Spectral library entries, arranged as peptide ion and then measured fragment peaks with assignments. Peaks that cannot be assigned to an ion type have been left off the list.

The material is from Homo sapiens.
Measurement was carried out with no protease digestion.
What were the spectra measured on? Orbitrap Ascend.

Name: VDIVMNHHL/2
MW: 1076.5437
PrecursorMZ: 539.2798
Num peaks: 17
110.0714 8 imm(H)
187.1079 12 a2
215.1029 19 b2
269.1611 17 y2
328.1871 25 b3
383.1509 5 int. MNH
406.2207 11 y3
520.2103 9 int. MNHH
520.2635 14 y4
634.2761 7 y5-NH3
651.3040 70 y5
733.3499 6 y6-NH3
750.3720 100 y6
863.4562 76 y7
929.4263 9 b8-NH3
978.4844 60 y8
1077.5570 64 precursor
Est. probability: 99%

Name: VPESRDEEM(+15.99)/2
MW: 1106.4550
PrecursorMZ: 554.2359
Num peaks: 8
166.0535 5 y1
495.6964 9 y8-H2O(2+)
782.3002 6 y6
911.3446 13 y7
942.4173 6 b8
944.3945 21 y8-CH4SO
1008.3970 100 y8
1107.4637 18 precursor
Est. probability: 98%

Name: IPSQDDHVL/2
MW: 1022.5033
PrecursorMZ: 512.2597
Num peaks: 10
132.1024 5 y1
183.1496 5 a2
231.1706 8 y2
397.1763 13 b7(2+)
446.7123 6 b8(2+)
680.2634 27 int. PSQDDH
793.3445 19 b7
813.3754 21 y7
892.4150 6 b8
910.4258 100 y8
Est. probability: 95%